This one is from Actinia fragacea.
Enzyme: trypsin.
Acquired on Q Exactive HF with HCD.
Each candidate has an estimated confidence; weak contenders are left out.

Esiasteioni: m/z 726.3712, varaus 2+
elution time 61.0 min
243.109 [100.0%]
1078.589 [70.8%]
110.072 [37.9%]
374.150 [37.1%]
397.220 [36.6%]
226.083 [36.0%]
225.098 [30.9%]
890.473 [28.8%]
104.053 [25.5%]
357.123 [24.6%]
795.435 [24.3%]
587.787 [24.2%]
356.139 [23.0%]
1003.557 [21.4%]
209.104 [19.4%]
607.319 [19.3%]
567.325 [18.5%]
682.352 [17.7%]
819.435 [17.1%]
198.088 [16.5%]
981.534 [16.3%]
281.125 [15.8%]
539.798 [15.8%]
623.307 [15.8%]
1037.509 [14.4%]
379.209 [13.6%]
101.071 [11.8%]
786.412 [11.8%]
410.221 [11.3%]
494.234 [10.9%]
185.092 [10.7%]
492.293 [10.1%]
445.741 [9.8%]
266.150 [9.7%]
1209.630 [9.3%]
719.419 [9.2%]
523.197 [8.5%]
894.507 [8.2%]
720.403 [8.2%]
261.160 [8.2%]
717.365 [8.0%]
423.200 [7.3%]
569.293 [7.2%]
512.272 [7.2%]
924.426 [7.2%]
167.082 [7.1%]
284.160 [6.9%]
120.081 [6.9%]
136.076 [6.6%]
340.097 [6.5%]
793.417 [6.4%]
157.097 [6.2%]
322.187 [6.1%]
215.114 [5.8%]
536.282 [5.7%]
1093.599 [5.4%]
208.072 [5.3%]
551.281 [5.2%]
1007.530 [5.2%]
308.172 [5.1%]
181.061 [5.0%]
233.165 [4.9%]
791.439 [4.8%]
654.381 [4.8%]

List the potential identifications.
QNMPSVIDGIHALG (99%)

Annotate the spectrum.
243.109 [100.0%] b2
1078.589 [70.8%] y11
110.072 [37.9%] immonium H
374.150 [37.1%] b3
397.220 [36.6%] y4
226.083 [36.0%] b2-NH3
225.098 [30.9%] b2-H2O
890.473 [28.8%] unknown
104.053 [25.5%] immonium M
357.123 [24.6%] b3-NH3
795.435 [24.3%] y8
587.787 [24.2%] b11-H2O++
356.139 [23.0%] b3-H2O
1003.557 [21.4%] unknown
209.104 [19.4%] internal-HA
607.319 [19.3%] unknown
567.325 [18.5%] y6
682.352 [17.7%] y7
819.435 [17.1%] unknown
198.088 [16.5%] unknown
981.534 [16.3%] y10
281.125 [15.8%] unknown
539.798 [15.8%] y11++
623.307 [15.8%] b12-H2O++
1037.509 [14.4%] b10-H2O
379.209 [13.6%] y4-H2O
101.071 [11.8%] a1
786.412 [11.8%] unknown
410.221 [11.3%] unknown
494.234 [10.9%] unknown
185.092 [10.7%] internal-PS
492.293 [10.1%] unknown
445.741 [9.8%] unknown
266.150 [9.7%] internal-PSV-H2O
1209.630 [9.3%] y12
719.419 [9.2%] unknown
523.197 [8.5%] unknown
894.507 [8.2%] y9
720.403 [8.2%] unknown
261.160 [8.2%] unknown
717.365 [8.0%] parent-H2O++
423.200 [7.3%] internal-DGIH
569.293 [7.2%] internal-PSVIDG
512.272 [7.2%] internal-PSVID
924.426 [7.2%] b9-H2O
167.082 [7.1%] internal-PS-H2O
284.160 [6.9%] internal-PSV
120.081 [6.9%] unknown
136.076 [6.6%] unknown
340.097 [6.5%] unknown
793.417 [6.4%] unknown
157.097 [6.2%] internal-PS-CO
322.187 [6.1%] internal-IHA
215.114 [5.8%] a2
536.282 [5.7%] unknown
1093.599 [5.4%] unknown
208.072 [5.3%] unknown
551.281 [5.2%] unknown
1007.530 [5.2%] unknown
308.172 [5.1%] internal-GIH
181.061 [5.0%] unknown
233.165 [4.9%] unknown
791.439 [4.8%] unknown
654.381 [4.8%] unknown

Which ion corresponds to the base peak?
The ion b2 gives the peak at m/z 243.109; it corresponds to the first 2 residues (QN), charge 1+.

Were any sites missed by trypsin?
Missed sites: 0.

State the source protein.
Transgelin-3-like (LOC116290246, A0A6P8H9H3, Actinia tenebrosa), residues 115 to 128.

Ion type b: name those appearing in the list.
b2 and b3.